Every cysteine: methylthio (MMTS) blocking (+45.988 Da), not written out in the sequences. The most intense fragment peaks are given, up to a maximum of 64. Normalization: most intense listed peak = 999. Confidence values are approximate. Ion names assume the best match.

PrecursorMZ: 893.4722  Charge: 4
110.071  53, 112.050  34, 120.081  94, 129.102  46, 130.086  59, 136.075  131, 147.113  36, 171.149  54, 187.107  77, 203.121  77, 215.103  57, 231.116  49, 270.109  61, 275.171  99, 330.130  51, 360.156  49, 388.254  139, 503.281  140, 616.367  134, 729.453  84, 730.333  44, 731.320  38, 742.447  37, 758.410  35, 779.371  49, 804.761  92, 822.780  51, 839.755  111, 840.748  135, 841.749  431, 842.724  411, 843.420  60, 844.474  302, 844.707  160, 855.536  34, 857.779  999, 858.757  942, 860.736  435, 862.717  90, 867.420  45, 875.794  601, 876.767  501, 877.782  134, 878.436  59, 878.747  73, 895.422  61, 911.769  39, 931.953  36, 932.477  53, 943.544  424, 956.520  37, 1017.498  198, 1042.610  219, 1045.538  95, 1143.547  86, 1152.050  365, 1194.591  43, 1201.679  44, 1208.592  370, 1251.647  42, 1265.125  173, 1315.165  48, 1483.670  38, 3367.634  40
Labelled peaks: 110.071 immonium H, 129.102 y1-H2O+, 130.086 y1-NH3+, 136.075 immonium Y, 147.113 y1+, 187.107 a2+, 215.103 b2+, 270.109 int PGD, 275.171 y3+, 330.130 b3+, 388.254 y4+, 503.281 y5+, 616.367 y6+, 729.453 y7+, 844.474 y8+, 867.420 b8+, 943.544 y9+, 1017.498 b20++, 1042.610 y10+, 1152.050 b23++, 1208.592 b24++, 1265.125 b25++
Call: DVDLSTVHYLSGPVGVHGAEPGDLLVVDLLDIGAK (probable, 90%)
Monoisotopic mass: 3569.8617 Da
Precursor mass error: -0.6 ppm
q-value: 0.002
Measured neutral mass: 3569.860 Da
Order taken from the database: D1-V2, L4-H8, Y9-E20, P21-D23, G33-A34

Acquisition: Proteins were cut into peptides with trypsin. Instrument: Orbitrap Exploris 480 (fragmentation by HCD).